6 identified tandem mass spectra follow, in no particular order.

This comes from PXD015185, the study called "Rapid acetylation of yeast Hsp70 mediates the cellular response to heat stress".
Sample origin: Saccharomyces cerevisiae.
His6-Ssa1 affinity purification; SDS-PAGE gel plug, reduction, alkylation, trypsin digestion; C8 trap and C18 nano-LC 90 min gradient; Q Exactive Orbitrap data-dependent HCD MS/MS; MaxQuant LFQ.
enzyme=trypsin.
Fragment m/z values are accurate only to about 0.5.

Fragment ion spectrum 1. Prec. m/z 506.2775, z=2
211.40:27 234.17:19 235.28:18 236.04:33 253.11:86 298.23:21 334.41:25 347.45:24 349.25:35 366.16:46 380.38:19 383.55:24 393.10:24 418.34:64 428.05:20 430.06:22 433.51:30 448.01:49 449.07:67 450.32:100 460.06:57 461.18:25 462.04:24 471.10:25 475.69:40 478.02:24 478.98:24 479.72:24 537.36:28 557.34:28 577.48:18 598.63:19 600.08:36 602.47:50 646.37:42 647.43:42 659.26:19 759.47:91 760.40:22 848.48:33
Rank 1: DHLIDAISK, probability 0.99
PTMs: none
Precursor error: +0.8 ppm
Bonds covered: 5 of 8
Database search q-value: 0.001
Matched peaks:
211.40 27 unknown
234.17 19 y(2)
235.28 18 unknown
236.04 33 unknown
253.11 86 b(2)
298.23 21 unknown
334.41 25 unknown
347.45 24 unknown
349.25 35 unknown
366.16 46 b(3)
380.38 19 y(7)(2+)
383.55 24 unknown
393.10 24 unknown
418.34 64 y(4)
428.05 20 unknown
430.06 22 unknown
433.51 30 unknown
448.01 49 unknown
449.07 67 y(8)(2+)
450.32 100 unknown
460.06 57 unknown
461.18 25 unknown
462.04 24 unknown
471.10 25 unknown
475.69 40 unknown
478.02 24 unknown
478.98 24 unknown
479.72 24 unknown
537.36 28 unknown
557.34 28 unknown
577.48 18 unknown
598.63 19 unknown
600.08 36 unknown
602.47 50 unknown
646.37 42 y(6)
647.43 42 unknown
659.26 19 unknown
759.47 91 y(7)
760.40 22 unknown
848.48 33 unknown

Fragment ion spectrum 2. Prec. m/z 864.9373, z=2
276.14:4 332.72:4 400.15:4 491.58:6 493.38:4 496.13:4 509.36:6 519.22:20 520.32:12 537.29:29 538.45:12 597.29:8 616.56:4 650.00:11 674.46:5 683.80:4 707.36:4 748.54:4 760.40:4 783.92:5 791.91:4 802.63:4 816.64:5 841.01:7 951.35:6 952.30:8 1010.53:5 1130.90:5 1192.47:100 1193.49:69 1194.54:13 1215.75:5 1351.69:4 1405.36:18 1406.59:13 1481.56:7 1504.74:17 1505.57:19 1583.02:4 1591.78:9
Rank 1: HSVNVPTSFYTTFTK, probability 0.99
PTMs: none
Precursor error: +4.7 ppm
Bonds covered: 8 of 14
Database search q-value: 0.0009
Matched peaks:
276.14 4 unknown
332.72 4 unknown
400.15 4 unknown
491.58 6 unknown
493.38 4 unknown
496.13 4 y(4)
509.36 6 a(5)
519.22 20 b(5)-H2O
520.32 12 unknown
537.29 29 b(5)
538.45 12 b(5) 13C
597.29 8 y(5)
616.56 4 unknown
650.00 11 unknown
674.46 5 unknown
683.80 4 unknown
707.36 4 a(7)
748.54 4 unknown
760.40 4 y(6)
783.92 5 unknown
791.91 4 b(14)(2+)
802.63 4 unknown
816.64 5 unknown
841.01 7 unknown
951.35 6 b(9)-H2O
952.30 8 b(9)-NH3
1010.53 5 unknown
1130.90 5 unknown
1192.47 100 y(10)
1193.49 69 y(10) 13C
1194.54 13 unknown
1215.75 5 unknown
1351.69 4 unknown
1405.36 18 unknown
1406.59 13 unknown
1481.56 7 b(13)
1504.74 17 y(13)
1505.57 19 y(13) 13C
1583.02 4 unknown
1591.78 9 y(14)

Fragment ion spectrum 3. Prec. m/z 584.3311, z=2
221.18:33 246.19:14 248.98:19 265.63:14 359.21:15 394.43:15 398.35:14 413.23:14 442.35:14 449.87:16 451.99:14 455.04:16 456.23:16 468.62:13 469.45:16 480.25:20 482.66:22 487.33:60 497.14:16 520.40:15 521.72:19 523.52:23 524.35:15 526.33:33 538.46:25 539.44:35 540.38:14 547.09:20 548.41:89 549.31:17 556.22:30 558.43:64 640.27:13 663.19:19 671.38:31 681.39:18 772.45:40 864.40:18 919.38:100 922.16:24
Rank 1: TFFTLAQLAR, probability 0.99
PTMs: none
Precursor error: +2.4 ppm
Bonds covered: 7 of 9
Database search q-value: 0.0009
Matched peaks:
221.18 33 a(2)
246.19 14 y(2)
248.98 19 b(2)
265.63 14 unknown
359.21 15 y(3)
394.43 15 unknown
398.35 14 unknown
413.23 14 unknown
442.35 14 unknown
449.87 16 unknown
451.99 14 unknown
455.04 16 unknown
456.23 16 unknown
468.62 13 unknown
469.45 16 unknown
480.25 20 unknown
482.66 22 unknown
487.33 60 y(4)
497.14 16 b(4)
520.40 15 unknown
521.72 19 unknown
523.52 23 unknown
524.35 15 unknown
526.33 33 unknown
538.46 25 unknown
539.44 35 unknown
540.38 14 unknown
547.09 20 unknown
548.41 89 unknown
549.31 17 unknown
556.22 30 unknown
558.43 64 y(5)
640.27 13 unknown
663.19 19 b(6)-H2O
671.38 31 y(6)
681.39 18 b(6)
772.45 40 y(7)
864.40 18 unknown
919.38 100 y(8)
922.16 24 unknown

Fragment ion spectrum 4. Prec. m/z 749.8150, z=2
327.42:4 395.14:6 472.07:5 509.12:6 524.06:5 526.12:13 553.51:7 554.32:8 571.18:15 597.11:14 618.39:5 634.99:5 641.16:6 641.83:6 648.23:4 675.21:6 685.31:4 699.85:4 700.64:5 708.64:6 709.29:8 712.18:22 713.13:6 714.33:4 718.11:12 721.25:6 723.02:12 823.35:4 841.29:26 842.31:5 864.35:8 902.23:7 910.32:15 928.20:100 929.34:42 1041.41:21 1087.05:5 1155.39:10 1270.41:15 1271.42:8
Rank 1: VEDNLSEDDSTM(+15.99)K, probability 0.99
PTMs: oxidation on M12
Precursor error: +0.9 ppm
Bonds covered: 8 of 12
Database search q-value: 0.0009
Matched peaks:
327.42 4 unknown
395.14 6 y(3)
472.07 5 unknown
509.12 6 unknown
524.06 5 unknown
526.12 13 unknown
553.51 7 unknown
554.32 8 b(5)-NH3
571.18 15 b(5)
597.11 14 y(5)
618.39 5 unknown
634.99 5 unknown
641.16 6 b(6)-NH3
641.83 6 unknown
648.23 4 unknown
675.21 6 unknown
685.31 4 unknown
699.85 4 unknown
700.64 5 unknown
708.64 6 unknown
709.29 8 unknown
712.18 22 y(6)
713.13 6 y(6) 13C
714.33 4 unknown
718.11 12 unknown
721.25 6 unknown
723.02 12 unknown
823.35 4 y(7)-H2O
841.29 26 y(7)
842.31 5 y(7) 13C
864.35 8 unknown
902.23 7 b(8)
910.32 15 y(8)-H2O
928.20 100 y(8)
929.34 42 y(8) 13C
1041.41 21 y(9)
1087.05 5 unknown
1155.39 10 y(10)
1270.41 15 y(11)
1271.42 8 y(11) 13C

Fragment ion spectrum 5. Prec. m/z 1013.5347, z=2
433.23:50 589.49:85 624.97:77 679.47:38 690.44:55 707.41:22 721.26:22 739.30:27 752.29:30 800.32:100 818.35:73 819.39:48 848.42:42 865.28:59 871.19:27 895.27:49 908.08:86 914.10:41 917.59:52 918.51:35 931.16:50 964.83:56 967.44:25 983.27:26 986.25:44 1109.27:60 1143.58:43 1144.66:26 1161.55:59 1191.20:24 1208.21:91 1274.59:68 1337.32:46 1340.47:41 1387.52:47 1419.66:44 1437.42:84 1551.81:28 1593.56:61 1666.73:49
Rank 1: YNVVYIIDEVQTGVGATGK, probability 0.90
PTMs: none
Precursor error: +6.4 ppm
Bonds covered: 8 of 18
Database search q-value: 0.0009
Matched peaks:
433.23 50 y(5)
589.49 85 y(7)
624.97 77 unknown
679.47 38 unknown
690.44 55 y(8)
707.41 22 unknown
721.26 22 unknown
739.30 27 unknown
752.29 30 b(6)
800.32 100 unknown
818.35 73 y(9)
819.39 48 y(9) 13C
848.42 42 b(7)-NH3
865.28 59 b(7)
871.19 27 unknown
895.27 49 unknown
908.08 86 unknown
914.10 41 unknown
917.59 52 y(10)
918.51 35 y(10) 13C
931.16 50 unknown
964.83 56 unknown
967.44 25 unknown
983.27 26 unknown
986.25 44 unknown
1109.27 60 b(9)
1143.58 43 unknown
1144.66 26 unknown
1161.55 59 y(12)
1191.20 24 unknown
1208.21 91 unknown
1274.59 68 y(13)
1337.32 46 unknown
1340.47 41 unknown
1387.52 47 y(14)
1419.66 44 b(12)-H2O
1437.42 84 unknown
1551.81 28 unknown
1593.56 61 b(14)
1666.73 49 unknown

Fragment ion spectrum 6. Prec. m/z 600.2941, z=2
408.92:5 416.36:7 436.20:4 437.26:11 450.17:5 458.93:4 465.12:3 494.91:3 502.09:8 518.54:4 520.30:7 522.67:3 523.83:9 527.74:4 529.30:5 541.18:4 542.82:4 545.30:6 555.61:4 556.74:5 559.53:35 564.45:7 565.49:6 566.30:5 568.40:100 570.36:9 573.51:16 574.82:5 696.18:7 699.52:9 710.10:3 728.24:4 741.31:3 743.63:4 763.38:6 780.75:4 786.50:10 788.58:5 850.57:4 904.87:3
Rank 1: (-17.03)-QTHSM(+15.99)AELKR, probability 0.90
PTMs: cyclisation to pyroglutamate on the N-terminus and oxidation on M5
Precursor error: -2.3 ppm
Bonds covered: 4 of 9
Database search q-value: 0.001
Matched peaks:
408.92 5 unknown
416.36 7 y(3)
436.20 4 unknown
437.26 11 b(4)
450.17 5 unknown
458.93 4 unknown
465.12 3 unknown
494.91 3 unknown
502.09 8 unknown
518.54 4 unknown
520.30 7 unknown
522.67 3 unknown
523.83 9 unknown
527.74 4 unknown
529.30 5 unknown
541.18 4 unknown
542.82 4 unknown
545.30 6 y(4)
555.61 4 unknown
556.74 5 unknown
559.53 35 unknown
564.45 7 unknown
565.49 6 unknown
566.30 5 unknown
568.40 100 unknown
570.36 9 unknown
573.51 16 unknown
574.82 5 unknown
696.18 7 unknown
699.52 9 unknown
710.10 3 unknown
728.24 4 unknown
741.31 3 unknown
743.63 4 unknown
763.38 6 y(6)
780.75 4 unknown
786.50 10 unknown
788.58 5 unknown
850.57 4 y(7)
904.87 3 unknown